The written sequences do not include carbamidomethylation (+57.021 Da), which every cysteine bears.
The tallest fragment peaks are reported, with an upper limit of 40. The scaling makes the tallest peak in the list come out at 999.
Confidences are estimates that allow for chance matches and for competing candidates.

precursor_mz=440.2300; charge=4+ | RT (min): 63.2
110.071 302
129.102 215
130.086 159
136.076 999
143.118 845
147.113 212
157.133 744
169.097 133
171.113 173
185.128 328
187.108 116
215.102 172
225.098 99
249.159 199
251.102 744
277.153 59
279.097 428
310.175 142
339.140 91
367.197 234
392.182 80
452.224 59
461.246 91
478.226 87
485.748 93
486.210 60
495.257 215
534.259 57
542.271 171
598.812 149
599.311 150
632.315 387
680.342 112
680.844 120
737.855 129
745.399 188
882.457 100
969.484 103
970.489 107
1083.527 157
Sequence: LAVDYINSHIHQGYK [99%]
Molecular formula: C80H120N22O23; Calculated mass: 1756.8897 Da; Share of listed intensity explained: 96%; Bond coverage: 13 of 14; Source protein: Alpha-2-HS-glycoprotein (AHSG, A0A5F5Q0V8); Measured neutral mass: 1756.891 Da; Termini: one end was not made by the enzyme; Order not shown by the fragments: L1-A2
Peak labels:
immonium H	110.071
y(1)-H2O	129.102
y(1)-NH3	130.086
immonium Y	136.076
internal AV-CO	143.118
y(1)	147.113
a(2)	157.133
internal AV	171.113
b(2)	185.128
internal VD-CO	187.108
internal VD	215.102
internal SH	225.098
internal YI-CO	249.159
internal DY-CO	251.102
internal YI	277.153
internal DY	279.097
y(2)	310.175
internal NSH	339.140
y(3)	367.197
internal DYI	392.182
internal INSH	452.224
y(4)-NH3	478.226
internal HQGY	486.210
y(4)	495.257
y(9)^2	542.271
y(10)^2	598.812
y(10)^2 isotope	599.311
y(5)	632.315
y(11)^2	680.342
y(11)^2 isotope	680.844
y(12)^2	737.855
y(6)	745.399
y(7)	882.457
y(8)	969.484
y(8) isotope	970.489
y(9)	1083.527

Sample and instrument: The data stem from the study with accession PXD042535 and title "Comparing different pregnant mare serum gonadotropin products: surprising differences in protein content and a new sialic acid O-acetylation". Species: Equus caballus. The study compares the protein composition and the site-specific N-glycosylation of four commercial pregnant mare serum gonadotropin (equine chorionic gonadotropin) products by proteomics. Each product is one run, analysed for protein identification and glycopeptides. Cleavage enzyme: trypsin. Instrument | Q Exactive.